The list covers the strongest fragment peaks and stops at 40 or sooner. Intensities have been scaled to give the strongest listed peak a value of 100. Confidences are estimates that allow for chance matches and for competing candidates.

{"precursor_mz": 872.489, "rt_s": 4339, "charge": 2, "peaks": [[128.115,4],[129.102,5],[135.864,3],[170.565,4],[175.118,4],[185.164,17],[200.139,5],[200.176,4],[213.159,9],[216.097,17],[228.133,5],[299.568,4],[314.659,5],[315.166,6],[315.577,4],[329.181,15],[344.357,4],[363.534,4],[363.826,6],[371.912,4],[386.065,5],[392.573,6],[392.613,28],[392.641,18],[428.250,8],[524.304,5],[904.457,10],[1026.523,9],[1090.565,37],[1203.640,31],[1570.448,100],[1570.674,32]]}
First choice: LVTNIISVSDIEEIAK, probability 90%
Modifications: none
Chemical formula: C77H134N18O27
Monoisotopic mass: 1742.9666 Da
Order not shown by the fragments: L1-V2, T3-N4, S7-V8, S9-K16
Marked peaks:
129.102	y1-H2O
185.164	a2
200.139	y2-H2O
213.159	b2
315.166	int. VTN
329.181	int. TNI
428.250	b4
524.304	b5-NH3
904.457	y8
1090.565	y10
1203.640	y11

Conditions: Taxon: Schistosoma mansoni. Experimental condition: material: esophageal fragment of adult worm; time: adult, 45 days after mouse infection. Digestion: trypsin. MS/MS acquired on Q Exactive HF.